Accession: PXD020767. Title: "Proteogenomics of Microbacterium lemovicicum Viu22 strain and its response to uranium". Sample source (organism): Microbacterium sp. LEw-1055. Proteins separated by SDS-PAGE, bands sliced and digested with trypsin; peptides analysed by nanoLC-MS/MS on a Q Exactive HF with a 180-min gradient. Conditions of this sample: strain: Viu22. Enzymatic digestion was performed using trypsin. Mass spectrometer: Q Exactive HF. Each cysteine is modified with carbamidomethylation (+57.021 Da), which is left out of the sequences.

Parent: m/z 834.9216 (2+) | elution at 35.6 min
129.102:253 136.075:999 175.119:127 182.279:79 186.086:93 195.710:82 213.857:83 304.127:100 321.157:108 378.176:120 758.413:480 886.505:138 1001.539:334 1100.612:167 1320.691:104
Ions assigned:
y1: 175.119
y8: 758.413
y9: 886.505
y10: 1001.539
y11: 1100.612
y13: 1320.691
b3: 186.086
immonium Y: 136.075
Sequence: GGAYGYVDKGPTGATVR 0.90
Elemental formula: C73H113N21O24; Calculated mass: 1667.8267 Da; Precursor error: +1.1 ppm; Explained intensity: 75%; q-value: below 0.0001; Order not fixed by the main ion series: G1-A3, G5-Y6, G10-V16